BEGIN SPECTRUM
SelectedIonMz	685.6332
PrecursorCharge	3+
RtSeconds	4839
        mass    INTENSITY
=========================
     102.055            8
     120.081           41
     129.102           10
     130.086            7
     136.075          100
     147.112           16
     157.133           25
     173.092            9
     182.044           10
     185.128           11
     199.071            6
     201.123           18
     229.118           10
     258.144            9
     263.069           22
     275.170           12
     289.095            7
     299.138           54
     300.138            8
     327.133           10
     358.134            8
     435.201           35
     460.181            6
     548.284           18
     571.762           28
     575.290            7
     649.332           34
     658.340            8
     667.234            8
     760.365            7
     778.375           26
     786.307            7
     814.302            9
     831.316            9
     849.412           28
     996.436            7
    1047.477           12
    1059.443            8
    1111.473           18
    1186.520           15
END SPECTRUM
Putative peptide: YYGGNEFIDM[Oxidation]AETLC[Carbamidomethyl]QK
Estimated confidence: 99%
Monoisotopic mass: 2053.8761 Da; Intensity explained: 77%; Cleavages seen: 10 of 16
Peak identities: immonium E (102.055), immonium F (120.081), y1-18 (129.102), y1-17 (130.086), immonium Y (136.075), y1 (147.112), int(ID-28) (201.123), int(ID) (229.118), y2-17 (258.144), int(DM[Oxidation]) (263.069), y2 (275.170), int(C[Carbamidomethyl]Q) (289.095), a2 (299.138), b2 (327.133), int(GGNE) (358.134), y3 (435.201), y4 (548.284), y5 (649.332), b6-17 (667.234), y6-18 (760.365), y6 (778.375), b7-17 (814.302), y7 (849.412), y9-64 (1047.477), b9 (1059.443), y9 (1111.473)

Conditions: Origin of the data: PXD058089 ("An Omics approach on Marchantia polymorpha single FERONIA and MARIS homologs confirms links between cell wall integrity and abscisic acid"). In terms of species, the sample is from Marchantia polymorpha. The protease used was trypsin. Spectra from Q Exactive Plus, fragmentation method HCD.